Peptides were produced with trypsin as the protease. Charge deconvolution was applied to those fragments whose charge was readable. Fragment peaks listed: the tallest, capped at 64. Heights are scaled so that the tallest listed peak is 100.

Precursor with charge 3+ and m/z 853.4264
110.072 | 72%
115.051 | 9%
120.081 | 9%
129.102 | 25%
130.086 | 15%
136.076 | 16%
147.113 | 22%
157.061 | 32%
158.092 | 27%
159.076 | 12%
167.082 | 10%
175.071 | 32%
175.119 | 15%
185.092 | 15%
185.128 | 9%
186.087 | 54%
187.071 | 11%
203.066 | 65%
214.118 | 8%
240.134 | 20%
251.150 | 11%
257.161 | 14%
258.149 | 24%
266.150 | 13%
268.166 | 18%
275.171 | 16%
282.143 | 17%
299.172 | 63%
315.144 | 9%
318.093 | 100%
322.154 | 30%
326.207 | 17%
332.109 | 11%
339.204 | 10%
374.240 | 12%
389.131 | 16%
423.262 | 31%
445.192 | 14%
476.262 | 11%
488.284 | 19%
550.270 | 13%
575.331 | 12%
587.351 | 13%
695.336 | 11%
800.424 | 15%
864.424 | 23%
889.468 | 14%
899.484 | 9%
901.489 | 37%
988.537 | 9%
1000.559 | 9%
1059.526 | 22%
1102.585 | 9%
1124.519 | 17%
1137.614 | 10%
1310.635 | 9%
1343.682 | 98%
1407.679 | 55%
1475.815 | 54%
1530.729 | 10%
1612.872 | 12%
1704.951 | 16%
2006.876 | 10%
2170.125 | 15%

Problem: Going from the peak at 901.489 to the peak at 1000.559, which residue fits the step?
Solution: The observed gap, 99.070, agrees with the residue mass of valine (V), 99.068.

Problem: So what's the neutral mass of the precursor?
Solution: Neutral mass = 3 × (m/z − 1.00728) = 2557.257 Da.

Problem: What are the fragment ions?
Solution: y1 +K = 147.113, y2 +Q = 275.171, y3 +V = 374.240, y4 +N = 488.284, y5 +V = 587.351, y7 +WQ = 901.489, y8 +V = 1000.559, y9 +H = 1137.614, y12 +PIQ = 1475.815, y13 +H = 1612.872, y18 = 2170.125, b2 +SD = 203.066, b3 +D = 318.093, b4 +A = 389.131, y1-H2O = 129.102, y1-NH3 = 130.086, y2-H2O = 257.161, a2 = 175.071, int(SDE) = 332.109, int(PIQ) = 339.204, int(SDEL) = 445.192, int(HPIQ) = 476.262, int(PIQHV) = 575.331, imm H = 110.072

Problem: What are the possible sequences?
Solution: SDDASDELLHPIQHVWQVNVQK, probability 99%

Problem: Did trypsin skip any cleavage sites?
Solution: Count: 0.

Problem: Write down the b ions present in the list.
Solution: b2, b3 and b4.

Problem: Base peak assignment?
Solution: The ion b3 accounts for m/z 318.093: the first 3 residues (SDD), charge 1+.

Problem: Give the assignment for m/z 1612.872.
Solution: m/z 1612.872 is y13: the last 13 residues (HPIQHVWQVNVQK), charge 1+.